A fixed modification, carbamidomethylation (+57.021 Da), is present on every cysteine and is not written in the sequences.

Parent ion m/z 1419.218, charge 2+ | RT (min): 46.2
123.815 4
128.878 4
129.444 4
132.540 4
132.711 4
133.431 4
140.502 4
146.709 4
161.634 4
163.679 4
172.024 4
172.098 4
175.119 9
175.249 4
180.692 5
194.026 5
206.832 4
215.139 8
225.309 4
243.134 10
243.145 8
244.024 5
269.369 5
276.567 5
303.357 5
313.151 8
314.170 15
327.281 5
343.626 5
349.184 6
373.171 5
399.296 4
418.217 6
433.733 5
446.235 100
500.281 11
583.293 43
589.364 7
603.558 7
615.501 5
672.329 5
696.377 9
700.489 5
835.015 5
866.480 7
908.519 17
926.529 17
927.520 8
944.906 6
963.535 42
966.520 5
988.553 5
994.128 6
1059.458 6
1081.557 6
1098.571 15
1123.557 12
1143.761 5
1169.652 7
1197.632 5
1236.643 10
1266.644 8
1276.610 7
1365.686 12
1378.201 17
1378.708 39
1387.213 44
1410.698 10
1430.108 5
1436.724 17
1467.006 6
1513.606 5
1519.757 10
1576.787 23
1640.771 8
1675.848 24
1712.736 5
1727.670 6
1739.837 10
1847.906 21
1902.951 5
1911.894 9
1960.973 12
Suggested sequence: ELALGSNKLGDVGM(+15.99)AELCPGLLHPSSR
Certainty: confident, 99%
Could also be: nothing close
Formula: C120H201N35O40S2 | Calculated monoisotopic mass: 2836.4211 Da | Matched intensity: 64% | Bond coverage: 16 of 26 | Precursor neutral mass: 2836.421 Da | Stretches of unproven order: E1-L2, L4-L9, G10-D11, G13-M14, G20-L21
Matched peaks: {"175.12": "y(1)", "215.14": "a(2)", "243.13": "b(2)", "243.15": "internal-NK", "314.17": "b(3)", "349.18": "y(3)", "446.24": "y(4)", "583.29": "y(5)", "696.38": "y(6)", "866.48": "y(8)", "908.52": "b(9)-H2O", "926.53": "b(9)", "963.54": "y(9)", "966.52": "b(10)-NH3", "1081.56": "b(11)-NH3", "1098.57": "b(11)", "1123.56": "y(10)", "1169.65": "a(12)", "1197.63": "b(12)", "1236.64": "y(11)", "1365.69": "y(12)", "1387.21": "p-CH4SO 2+", "1410.70": "p-NH3 2+", "1436.72": "y(13)", "1519.76": "y(14)-CH4SO", "1576.79": "y(15)-CH4SO", "1640.77": "y(15)", "1675.85": "y(16)-CH4SO", "1739.84": "y(16)", "1847.91": "y(18)-CH4SO", "1911.89": "y(18)", "1960.97": "y(19)-CH4SO"}

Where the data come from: The origin of the sample is Homo sapiens. Sample conditions: clinical group: histologically normal; time: fetal; material: testis; extract: basic reversed-phase peptide fractionation; method: basic reversed-phase fractionation, LTQ Orbitrap Elite; fraction: 23. The protease used was trypsin. Fragmentation mode: HCD.